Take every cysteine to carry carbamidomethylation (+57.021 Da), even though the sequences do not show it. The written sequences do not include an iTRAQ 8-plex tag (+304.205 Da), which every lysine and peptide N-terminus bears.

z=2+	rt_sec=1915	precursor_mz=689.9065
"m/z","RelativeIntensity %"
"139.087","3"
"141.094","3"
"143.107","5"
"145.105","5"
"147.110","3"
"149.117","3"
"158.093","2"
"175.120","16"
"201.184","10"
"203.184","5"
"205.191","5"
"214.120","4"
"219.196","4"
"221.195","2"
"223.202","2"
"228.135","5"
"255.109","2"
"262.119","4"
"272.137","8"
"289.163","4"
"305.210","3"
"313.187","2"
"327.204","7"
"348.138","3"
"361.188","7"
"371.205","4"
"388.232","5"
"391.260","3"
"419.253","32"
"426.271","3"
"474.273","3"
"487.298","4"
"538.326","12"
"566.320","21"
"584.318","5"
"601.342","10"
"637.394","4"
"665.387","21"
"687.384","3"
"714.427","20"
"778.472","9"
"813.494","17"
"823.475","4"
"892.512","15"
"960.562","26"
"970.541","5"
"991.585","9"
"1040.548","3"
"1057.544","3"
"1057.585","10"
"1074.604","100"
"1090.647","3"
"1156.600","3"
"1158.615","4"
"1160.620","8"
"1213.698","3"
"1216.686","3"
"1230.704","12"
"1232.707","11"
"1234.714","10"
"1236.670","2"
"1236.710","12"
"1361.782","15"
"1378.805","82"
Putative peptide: NFVINVVNR
Assignment confidence: 99%
Lower-ranked matches: none found
Modified residues: only the fixed ones; Formula: C55[13C]7H103N18[15N]O16; Theoretical neutral mass: 1377.8035 Da; Matched intensity: 55%; Bonds covered: 8 of 8; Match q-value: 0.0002; Protein match: VWFA domain-containing protein (COL6A2, A0ABI8AFK9); Protein positions: 640-648; Measured neutral mass: 1377.798 Da; Order not fixed by the main ion series: none
Peak annotations: {"y1-NH3": 158.093, "y1": 175.120, "y2-NH3": 272.137, "y2": 289.163, "cleaved tag": 305.210, "internal-NVV": 313.187, "internal-VIN": 327.204, "y3-NH3": 371.205, "y3": 388.232, "a1": 391.260, "b1": 419.253, "internal-VINV": 426.271, "internal-FVIN": 474.273, "y4": 487.298, "a2": 538.326, "b2": 566.320, "y5-NH3": 584.318, "y5": 601.342, "a3": 637.394, "b3": 665.387, "y6": 714.427, "b4": 778.472, "y7": 813.494, "b5": 892.512, "y8": 960.562, "b6": 991.585, "b7": 1090.647, "precursor": 1378.805}

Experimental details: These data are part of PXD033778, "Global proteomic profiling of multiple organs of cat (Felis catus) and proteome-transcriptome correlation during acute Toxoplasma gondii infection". The sample comes from Felis catus. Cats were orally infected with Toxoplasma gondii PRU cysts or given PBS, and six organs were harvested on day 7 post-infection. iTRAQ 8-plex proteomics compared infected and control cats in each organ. Tissue lysed in urea/thiourea, trypsin digestion, 8-plex iTRAQ labelling, SCX into 20 fractions, nanoLC on C18, TripleTOF 5600 data-dependent acquisition. The sample: time: 7 days post-infection. enzyme=trypsin. Instrument | TripleTOF 5600.